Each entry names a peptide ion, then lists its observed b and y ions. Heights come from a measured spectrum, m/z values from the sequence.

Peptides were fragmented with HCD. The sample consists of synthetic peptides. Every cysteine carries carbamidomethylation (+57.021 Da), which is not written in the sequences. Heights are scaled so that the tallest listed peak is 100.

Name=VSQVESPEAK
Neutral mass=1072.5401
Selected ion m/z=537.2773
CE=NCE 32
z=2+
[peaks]
147.1128:5(y1)  187.1077:17(b2)  218.1499:22(y2)  315.1663:21(b3)
330.6636:1(y6^2+)  347.1925:2(y3)  414.2347:6(b4)  444.2453:46(y4)
487.7431:5(y9^2+)  531.2773:46(y5)  660.3199:83(y6)  759.3883:100(y7)
887.4469:24(y8)  974.4789:36(y9)
//

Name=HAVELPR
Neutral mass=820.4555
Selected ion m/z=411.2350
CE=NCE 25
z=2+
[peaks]
175.1190:3(y1)  209.1033:72(b2)  272.1717:5(y2)  308.1717:8(b3)
385.2558:13(y3)  437.2143:6(b4)  514.2984:24(y4)  550.2984:6(b5)
613.3668:100(y5)  684.4039:94(y6)
//

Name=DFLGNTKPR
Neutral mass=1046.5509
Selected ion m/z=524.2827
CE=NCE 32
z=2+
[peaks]
175.1190:3(y1)  263.1026:71(b2)  272.1717:22(y2)  308.1823:6(y5^2+)
336.6930:25(y6^2+)  376.1867:6(b3)  393.2350:58(y7^2+)  400.2667:9(y3)
433.2082:3(b4)  466.7693:15(y8^2+)  501.3144:15(y4)  615.3573:16(y5)
648.2988:1(b6)  672.3787:100(y6)  785.4628:39(y7)
//

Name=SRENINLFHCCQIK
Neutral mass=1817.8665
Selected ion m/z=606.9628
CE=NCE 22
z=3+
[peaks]
147.1128:44(y1)  357.6801:22(b6^2+)  414.2221:29(b7^2+)  423.1915:71(y6^2+)
496.7257:36(y7^2+)  553.2677:18(y8^2+)  556.2858:65(b9^2+)  636.3011:24(b10^2+)
708.3168:62(y5)  714.3529:42(b6)  716.3165:9(b11^2+)  780.3458:98(b12^2+)
788.3740:18(y12^2+)  827.4370:67(b7)  836.8878:100(b13^2+)  845.3757:95(y6)
974.5054:51(b8)  992.4441:29(y7)
//